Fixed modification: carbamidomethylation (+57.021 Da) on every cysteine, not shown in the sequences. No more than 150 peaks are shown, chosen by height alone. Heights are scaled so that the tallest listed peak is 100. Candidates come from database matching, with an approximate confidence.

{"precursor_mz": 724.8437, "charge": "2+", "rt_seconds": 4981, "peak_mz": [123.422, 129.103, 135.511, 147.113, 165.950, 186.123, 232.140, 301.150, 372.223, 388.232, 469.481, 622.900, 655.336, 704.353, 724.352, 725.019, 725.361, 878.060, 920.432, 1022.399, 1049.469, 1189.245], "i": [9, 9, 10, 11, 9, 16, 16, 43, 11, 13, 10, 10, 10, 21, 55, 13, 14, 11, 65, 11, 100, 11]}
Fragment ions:
1049.47  y10
920.43  y9
301.15  b3
704.35  y7
232.14  y2
388.23  y4
Best candidate: VSNVESEGCVGVGR (high, 90%)
Chemical formula: C57H97N19O23S | Mass error: +0.2 ppm | Explained intensity: 54% | Measured neutral mass: 1447.673 Da

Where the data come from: Sample: Trichoplax sp. H2. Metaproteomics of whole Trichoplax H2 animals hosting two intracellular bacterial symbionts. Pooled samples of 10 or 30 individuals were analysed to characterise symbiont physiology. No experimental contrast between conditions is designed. Sample conditions: material: whole animals. Enzyme used for proteolysis: trypsin. The instrument was Q Exactive, and the fragmentation method was HCD.